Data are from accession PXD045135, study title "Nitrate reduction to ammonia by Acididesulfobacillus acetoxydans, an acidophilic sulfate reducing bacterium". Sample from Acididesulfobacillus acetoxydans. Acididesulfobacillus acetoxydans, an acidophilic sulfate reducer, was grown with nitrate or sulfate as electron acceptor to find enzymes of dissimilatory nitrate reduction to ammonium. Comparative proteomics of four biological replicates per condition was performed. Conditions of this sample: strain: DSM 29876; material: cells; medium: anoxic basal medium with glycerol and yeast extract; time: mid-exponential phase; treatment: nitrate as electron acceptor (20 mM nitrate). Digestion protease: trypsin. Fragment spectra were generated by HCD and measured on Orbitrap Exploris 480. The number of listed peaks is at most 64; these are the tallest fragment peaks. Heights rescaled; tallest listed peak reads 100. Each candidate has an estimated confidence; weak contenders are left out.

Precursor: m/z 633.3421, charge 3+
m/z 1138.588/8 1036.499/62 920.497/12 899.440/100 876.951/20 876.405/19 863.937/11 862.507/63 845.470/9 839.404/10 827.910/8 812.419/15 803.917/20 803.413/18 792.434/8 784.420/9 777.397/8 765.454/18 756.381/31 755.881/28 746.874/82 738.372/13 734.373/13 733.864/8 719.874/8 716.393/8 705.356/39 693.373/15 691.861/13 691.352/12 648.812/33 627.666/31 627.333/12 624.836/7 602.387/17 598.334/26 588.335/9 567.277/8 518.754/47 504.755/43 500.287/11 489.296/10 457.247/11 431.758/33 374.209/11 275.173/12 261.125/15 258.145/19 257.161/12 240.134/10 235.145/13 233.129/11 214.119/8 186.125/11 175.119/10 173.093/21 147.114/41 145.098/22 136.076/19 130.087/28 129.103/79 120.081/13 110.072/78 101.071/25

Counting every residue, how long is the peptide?
Residues: 16.

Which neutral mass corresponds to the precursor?
1897.004 Da, obtained as 3 × (m/z − 1.00728).

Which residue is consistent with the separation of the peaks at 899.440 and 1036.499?
Measured gap 137.059 versus residue mass 137.059: a match to histidine (H).

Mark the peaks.
  147.114 y1 +K
  275.173 y2 +Q
  602.387 y5 +LTL
  765.454 y6 +Y
  862.507 y7 +P
  431.758 y7(2+)
  500.287 y8(2+) +H
  598.334 b6
  784.420 b7 +W
  899.440 b8 +D
  1036.499 b9 +H
  518.754 b9(2+)
  567.277 b10(2+) +P
  648.812 b11(2+) +Y
  705.356 b12(2+) +L
  755.881 b13(2+) +T
  812.419 b14(2+) +L
  129.103 y1-H2O
  130.087 y1-NH3
  257.161 y2-H2O
  258.145 y2-NH3
  746.874 b13-H2O(2+)
  803.413 b14-H2O(2+)
  627.333 precursor-H2O(3+)
  627.666 precursor-NH3(3+)
  233.129 int(PY-CO)
  261.125 int(PY)
  374.209 int(PYL)
  101.071 imm. Q
  110.072 imm. H
  136.076 imm. Y
  756.381 b13(2+)+i
  803.917 b14-H2O(2+)+i

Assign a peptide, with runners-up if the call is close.
1. LGVRGDWDHPYLTLQK - 99%

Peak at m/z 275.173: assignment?
m/z 275.173 is due to y2, that is, the last 2 residues (QK), charge 1+.

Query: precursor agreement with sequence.
Calculated m/z 633.3355 implies an error of +10.4 ppm.

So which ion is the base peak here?
m/z 899.440 is labelled b8, which refers to the first 8 residues (LGVRGDWD), charge 1+.